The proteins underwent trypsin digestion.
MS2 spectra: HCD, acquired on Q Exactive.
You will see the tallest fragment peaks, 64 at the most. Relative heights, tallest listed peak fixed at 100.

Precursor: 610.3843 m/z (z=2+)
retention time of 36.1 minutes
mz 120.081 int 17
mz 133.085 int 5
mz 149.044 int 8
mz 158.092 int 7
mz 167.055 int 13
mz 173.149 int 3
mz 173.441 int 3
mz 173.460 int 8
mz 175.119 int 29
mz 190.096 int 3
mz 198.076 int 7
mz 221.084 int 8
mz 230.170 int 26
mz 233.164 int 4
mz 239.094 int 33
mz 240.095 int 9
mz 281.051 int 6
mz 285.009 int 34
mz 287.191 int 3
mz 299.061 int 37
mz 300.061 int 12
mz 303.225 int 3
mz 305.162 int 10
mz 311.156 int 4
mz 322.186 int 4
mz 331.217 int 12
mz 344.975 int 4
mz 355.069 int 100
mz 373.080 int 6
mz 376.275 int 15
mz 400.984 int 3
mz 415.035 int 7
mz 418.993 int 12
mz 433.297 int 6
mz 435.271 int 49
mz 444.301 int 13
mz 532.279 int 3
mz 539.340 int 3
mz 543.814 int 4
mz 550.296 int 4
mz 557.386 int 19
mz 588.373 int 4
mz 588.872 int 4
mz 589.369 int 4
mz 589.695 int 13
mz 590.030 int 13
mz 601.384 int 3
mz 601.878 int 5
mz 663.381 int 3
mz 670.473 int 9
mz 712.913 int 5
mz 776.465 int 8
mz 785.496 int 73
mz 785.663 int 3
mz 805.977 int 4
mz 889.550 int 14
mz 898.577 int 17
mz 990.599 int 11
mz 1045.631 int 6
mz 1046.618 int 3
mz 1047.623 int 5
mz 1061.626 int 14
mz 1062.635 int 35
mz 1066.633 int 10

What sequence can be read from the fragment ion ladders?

Precursor m/z = 610.3843, charge = 2+, neutral mass = 1218.754 Da.

Beginning at water plus a proton (19.018), read the y ions from the C-terminus:
y1 175.119: +156.101 = R
y2 322.186: +147.067 = F
y3 435.271: +113.085 = L/I
y4 550.296: +115.025 = D
y5 663.381: +113.085 = L/I
y6 776.465: +113.084 = L/I
y7 889.550: +113.085 = L/I
Intact peptide (MH+) less the final y ion: 330.21 = T with the terminal +229.16

b ions: N-terminus first, starting mass one proton (1.007):
b1 331.217: +330.210 = T with the terminal +229.16
b2 444.301: +113.084 = L/I
b3 557.386: +113.085 = L/I
b4 670.473: +113.087 = L/I
b5 785.496: +115.023 = D
b6 898.577: +113.081 = L/I
Gap between the last b ion and the whole peptide (MH+, less water): 303.17 = a gap that fits F + R (order open)

The spectrum matches (+229.16)-TLLLDLFR, whose calculated mass is 1218.754 Da. Note that the steps do not separate L from I.

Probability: 0.99
Ion assignments: y1 at 175.119; y2 at 322.186; y3 at 435.271; y4 at 550.296; y5 at 663.381; y6 at 776.465; y7 at 889.550; b1 at 331.217; b2 at 444.301; b3 at 557.386; b4 at 670.473; b5 at 785.496; b6 at 898.577; y1-17 at 158.092; y2-17 at 305.162; a1 at 303.225; prec-18(2+) at 601.384; immonium F at 120.081; intact tag at 230.170